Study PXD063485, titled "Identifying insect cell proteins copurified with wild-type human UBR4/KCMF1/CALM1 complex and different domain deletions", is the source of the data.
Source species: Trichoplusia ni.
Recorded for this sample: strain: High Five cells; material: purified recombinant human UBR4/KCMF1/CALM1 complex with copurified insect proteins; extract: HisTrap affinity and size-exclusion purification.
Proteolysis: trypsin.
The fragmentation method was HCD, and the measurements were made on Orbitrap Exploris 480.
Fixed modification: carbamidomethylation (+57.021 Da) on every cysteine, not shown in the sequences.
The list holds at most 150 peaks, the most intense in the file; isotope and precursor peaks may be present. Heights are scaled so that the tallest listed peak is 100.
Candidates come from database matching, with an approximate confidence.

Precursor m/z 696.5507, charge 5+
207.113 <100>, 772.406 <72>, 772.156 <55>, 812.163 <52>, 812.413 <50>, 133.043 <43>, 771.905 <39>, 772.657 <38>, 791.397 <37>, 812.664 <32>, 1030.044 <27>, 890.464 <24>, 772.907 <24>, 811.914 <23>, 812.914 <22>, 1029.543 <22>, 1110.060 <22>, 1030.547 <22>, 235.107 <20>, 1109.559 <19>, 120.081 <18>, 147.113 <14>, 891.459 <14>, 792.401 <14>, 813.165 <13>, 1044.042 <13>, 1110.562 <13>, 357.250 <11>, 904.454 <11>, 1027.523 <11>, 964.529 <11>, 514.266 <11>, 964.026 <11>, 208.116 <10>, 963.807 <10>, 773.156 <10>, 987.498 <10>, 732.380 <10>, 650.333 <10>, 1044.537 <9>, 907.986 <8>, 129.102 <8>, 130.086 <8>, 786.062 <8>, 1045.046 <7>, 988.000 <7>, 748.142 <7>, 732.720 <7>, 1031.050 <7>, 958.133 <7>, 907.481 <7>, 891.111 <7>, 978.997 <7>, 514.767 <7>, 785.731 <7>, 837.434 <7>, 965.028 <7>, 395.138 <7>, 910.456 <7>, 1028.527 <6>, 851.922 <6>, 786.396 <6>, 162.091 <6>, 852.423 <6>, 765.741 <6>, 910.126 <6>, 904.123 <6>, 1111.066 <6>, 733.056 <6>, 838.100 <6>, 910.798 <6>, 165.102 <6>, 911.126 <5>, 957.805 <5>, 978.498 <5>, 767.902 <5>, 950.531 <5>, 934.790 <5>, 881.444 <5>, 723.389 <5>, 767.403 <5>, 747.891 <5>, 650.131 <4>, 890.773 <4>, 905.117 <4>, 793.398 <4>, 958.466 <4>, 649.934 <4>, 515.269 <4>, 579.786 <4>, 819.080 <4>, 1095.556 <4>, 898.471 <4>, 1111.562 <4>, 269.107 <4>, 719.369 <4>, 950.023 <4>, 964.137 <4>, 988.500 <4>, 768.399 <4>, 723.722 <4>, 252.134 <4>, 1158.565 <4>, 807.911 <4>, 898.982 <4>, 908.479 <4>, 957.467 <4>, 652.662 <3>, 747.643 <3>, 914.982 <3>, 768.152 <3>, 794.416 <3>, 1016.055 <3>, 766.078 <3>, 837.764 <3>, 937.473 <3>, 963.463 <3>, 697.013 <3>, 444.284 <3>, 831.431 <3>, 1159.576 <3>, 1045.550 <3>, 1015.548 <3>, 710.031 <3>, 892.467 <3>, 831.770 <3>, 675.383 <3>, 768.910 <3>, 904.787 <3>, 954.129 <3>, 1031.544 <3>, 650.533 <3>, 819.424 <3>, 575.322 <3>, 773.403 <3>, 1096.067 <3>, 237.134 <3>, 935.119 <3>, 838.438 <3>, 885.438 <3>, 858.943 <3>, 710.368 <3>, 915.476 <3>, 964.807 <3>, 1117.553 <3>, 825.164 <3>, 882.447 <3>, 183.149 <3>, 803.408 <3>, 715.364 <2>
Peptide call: SFCPLNFRITDRNLSDIGTIMHVSEMSPLK
Reliability: very strong
Formula: C151H244N42O46S3
Precursor mass error: -1.0 ppm
Intensity explained: 36%
Bond coverage: 13 of 29
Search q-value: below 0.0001
Protein: Histone-lysine N-methyltransferase, H3 lysine-79 specific (LOC113496303, A0A7E5VSL0)
Species: Trichoplusia ni
Measured neutral mass: 3477.717 Da
Order taken from the database: S1-F2, P4-D11, R12-D16, G18-I20, S24-E25, P28-L29
Assignments: 120.081: F immonium | 129.102: y_1-H2O | 130.086: y_1-NH3 | 133.043: C(cam) immonium | 147.113: y_1 | 207.113: a_2 | 208.116: a_2 M+1 | 235.107: b_2 | 357.250: y_3 | 395.138: b_3 | 444.284: y_4 | 514.266: y_9²⁺ | 514.767: y_9²⁺ M+1 | 515.269: y_9²⁺ M+2 | 575.322: y_5 | 579.786: y_10²⁺ | 710.031: y_19³⁺ | 710.368: y_19³⁺ M+1 | 715.364: y_13²⁺ | 771.905: y_14²⁺ | 772.406: y_14²⁺ M+1 | 772.907: y_14²⁺ M+2 | 773.403: y_14²⁺ M+3 | 791.397: y_7 | 792.401: y_7 M+1 | 793.398: y_7 M+2 | 858.943: b_14-H2O²⁺ | 890.464: y_8 | 1027.523: y_9 | 1028.527: y_9 M+1 | 1117.553: b_9-H2O | 1158.565: y_10 | 1159.576: y_10 M+1